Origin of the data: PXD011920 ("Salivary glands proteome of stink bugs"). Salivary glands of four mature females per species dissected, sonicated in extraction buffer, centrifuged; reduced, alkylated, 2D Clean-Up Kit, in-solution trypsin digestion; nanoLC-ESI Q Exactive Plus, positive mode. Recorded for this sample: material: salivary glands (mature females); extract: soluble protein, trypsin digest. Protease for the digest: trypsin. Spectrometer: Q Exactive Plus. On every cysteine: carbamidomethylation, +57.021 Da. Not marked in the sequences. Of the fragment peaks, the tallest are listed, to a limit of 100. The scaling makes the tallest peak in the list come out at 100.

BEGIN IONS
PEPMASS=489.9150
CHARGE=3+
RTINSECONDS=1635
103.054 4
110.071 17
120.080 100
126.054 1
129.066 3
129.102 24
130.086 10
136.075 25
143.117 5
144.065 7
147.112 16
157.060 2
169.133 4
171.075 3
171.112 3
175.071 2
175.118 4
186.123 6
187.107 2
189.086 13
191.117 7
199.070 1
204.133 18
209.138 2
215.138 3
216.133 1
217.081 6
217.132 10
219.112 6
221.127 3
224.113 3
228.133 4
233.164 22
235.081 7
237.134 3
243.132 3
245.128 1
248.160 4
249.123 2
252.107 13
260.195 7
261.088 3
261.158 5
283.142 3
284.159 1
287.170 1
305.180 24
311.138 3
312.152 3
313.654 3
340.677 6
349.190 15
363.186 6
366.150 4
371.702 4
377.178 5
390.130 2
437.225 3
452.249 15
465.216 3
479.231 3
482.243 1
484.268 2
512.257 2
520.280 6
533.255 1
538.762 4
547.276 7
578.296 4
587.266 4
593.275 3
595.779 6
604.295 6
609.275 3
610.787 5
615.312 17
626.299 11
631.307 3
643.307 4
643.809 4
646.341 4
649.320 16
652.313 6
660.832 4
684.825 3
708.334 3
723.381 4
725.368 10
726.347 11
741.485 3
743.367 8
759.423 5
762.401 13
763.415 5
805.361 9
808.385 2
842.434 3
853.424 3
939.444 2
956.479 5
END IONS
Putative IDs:
1. FLNHNVQYFTGK [probable]
Error: -5.1 ppm | Explained intensity: 64% | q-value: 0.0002
Assignments: 110.07 Imm-H | 120.08 Imm-F | 129.10 y1-H2O | 130.09 y1-NH3 | 136.08 Imm-Y | 147.11 y1 | 186.12 y2-H2O | 187.11 y2-NH3 | 204.13 y2 | 221.13 internal FT-CO | 224.11 internal NH-CO | 228.13 internal LN | 233.16 a2 | 249.12 internal FT | 252.11 internal NH | 261.16 b2 | 283.14 internal YF-CO | 287.17 y3-H2O | 305.18 y3 | 311.14 internal YF | 313.65 b5++ | 363.19 b6++ | 366.15 internal NHN | 452.25 y4 | 465.22 internal NHNV | 479.23 internal LNHN | 512.26 b4 | 538.76 y9-NH3++ | 547.28 y9++ | 595.78 y10-NH3++ | 604.30 y10++ | 609.28 b5-NH3 | 615.31 y5 | 626.30 b5 | 652.31 b11-H2O++ | 660.83 y11++ | 708.33 b6-NH3 | 725.37 b6 | 726.35 y6-NH3 | 743.37 y6 | 842.43 y7 | 853.42 b7 | 939.44 y8-NH3 | 956.48 y8